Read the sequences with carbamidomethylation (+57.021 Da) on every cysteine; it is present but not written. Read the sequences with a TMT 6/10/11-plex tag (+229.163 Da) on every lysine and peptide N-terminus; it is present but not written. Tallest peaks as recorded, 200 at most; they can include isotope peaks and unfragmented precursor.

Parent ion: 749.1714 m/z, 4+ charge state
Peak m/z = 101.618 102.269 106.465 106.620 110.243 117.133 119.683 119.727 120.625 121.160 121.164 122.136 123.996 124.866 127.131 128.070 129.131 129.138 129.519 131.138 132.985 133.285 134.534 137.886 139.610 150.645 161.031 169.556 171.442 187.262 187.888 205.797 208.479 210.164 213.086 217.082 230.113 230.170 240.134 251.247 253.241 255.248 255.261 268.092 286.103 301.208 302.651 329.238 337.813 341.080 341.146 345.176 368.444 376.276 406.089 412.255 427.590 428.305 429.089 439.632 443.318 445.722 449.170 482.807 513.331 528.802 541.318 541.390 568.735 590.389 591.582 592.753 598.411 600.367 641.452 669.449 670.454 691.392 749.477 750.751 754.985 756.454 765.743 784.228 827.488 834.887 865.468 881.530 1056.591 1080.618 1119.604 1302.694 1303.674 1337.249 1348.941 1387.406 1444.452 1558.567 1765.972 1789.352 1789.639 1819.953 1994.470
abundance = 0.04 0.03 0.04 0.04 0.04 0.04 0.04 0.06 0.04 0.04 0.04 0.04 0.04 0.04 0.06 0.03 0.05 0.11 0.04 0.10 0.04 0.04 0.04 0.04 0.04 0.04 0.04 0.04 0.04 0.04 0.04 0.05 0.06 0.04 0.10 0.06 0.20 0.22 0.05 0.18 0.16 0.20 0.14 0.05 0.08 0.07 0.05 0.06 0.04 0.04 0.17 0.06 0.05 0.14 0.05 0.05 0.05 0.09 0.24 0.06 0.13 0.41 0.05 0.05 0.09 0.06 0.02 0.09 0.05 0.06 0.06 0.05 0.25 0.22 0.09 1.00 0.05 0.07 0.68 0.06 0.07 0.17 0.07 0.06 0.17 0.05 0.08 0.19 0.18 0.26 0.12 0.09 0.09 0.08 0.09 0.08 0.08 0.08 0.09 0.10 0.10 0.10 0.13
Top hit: VVLGAPDQAALSGLSDTLTQAGVSHK (confidence 99%)
Formula: C125[13C]8H223N33[15N]2O42
Mass error: -1.1 ppm
Intensity explained: 38%
Backbone bonds with an ion: 14 of 25
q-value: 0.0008
Order taken from the database: P6-D7, Q8-A9, A10-L11, S12-L18, T19-Q20, G22-V23
Fragment ions:
mz,ion
127.13,reporter
129.13,reporter
129.14,reporter
131.14,reporter
230.17,tag ion
329.24,b1
341.15,int. PDQ
345.18,int. SGLS
376.28,y1
428.31,b2
513.33,y2
528.80,y8 2+
541.39,b3
598.41,b4
600.37,y3
641.45,a5
669.45,b5
670.45,b5 isotope
756.45,y5
827.49,y6
865.47,y15 2+
881.53,b7
1056.59,y8
1080.62,b9

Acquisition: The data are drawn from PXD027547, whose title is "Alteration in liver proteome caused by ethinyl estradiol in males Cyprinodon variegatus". Sample species: Cyprinodon variegatus. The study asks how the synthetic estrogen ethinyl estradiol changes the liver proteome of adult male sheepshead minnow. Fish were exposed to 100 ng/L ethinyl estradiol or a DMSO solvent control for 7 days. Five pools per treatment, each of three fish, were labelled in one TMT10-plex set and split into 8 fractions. Conditions of this sample: run type: fraction series; material: liver; sex: male; TMT mix: 5 ethinyl estradiol 100 ng/L pools and 5 solvent control (DMSO) pools; time: 7 days exposure. Peptides were produced with trypsin as the protease. The instrument in this experiment was LTQ Orbitrap Elite.